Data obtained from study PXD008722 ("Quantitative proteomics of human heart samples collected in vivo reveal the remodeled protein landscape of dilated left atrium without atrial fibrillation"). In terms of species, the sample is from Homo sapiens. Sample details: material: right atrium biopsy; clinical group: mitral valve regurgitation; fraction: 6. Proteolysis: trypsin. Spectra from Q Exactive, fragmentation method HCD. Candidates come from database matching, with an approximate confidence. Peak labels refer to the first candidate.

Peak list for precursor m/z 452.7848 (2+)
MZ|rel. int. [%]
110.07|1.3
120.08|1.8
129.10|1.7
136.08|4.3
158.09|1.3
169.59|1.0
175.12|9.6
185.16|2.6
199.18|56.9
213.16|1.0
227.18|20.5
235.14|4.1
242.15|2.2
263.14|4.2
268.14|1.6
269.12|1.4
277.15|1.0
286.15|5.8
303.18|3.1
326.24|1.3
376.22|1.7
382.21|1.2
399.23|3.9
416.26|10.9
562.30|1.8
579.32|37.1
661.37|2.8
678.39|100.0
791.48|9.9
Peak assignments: 136.08 [Y immonium] | 158.09 [y1-NH3] | 175.12 [y1] | 185.16 [IV-CO internal] | 199.18 [a2] | 213.16 [IV internal] | 227.18 [b2] | 235.14 [VY-CO internal] | 242.15 [LQ internal] | 263.14 [VY internal] | 277.15 [YL internal] | 286.15 [y2-NH3] | 303.18 [y2] | 326.24 [b3] | 376.22 [IVY internal] | 399.23 [y3-NH3] | 416.26 [y3] | 562.30 [y4-NH3] | 579.32 [y4] | 661.37 [y5-NH3] | 678.39 [y5] | 791.48 [y6]
Sequence: LIVYLQR
Reliability: high, 99%
Modifications: none | Share of listed intensity explained: 97% | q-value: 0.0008 | Source protein: Thiamine-triphosphatase (THTPA, Q9BU02) | Residues: 194-200 | Species: Homo sapiens | Observed mass: 903.555 Da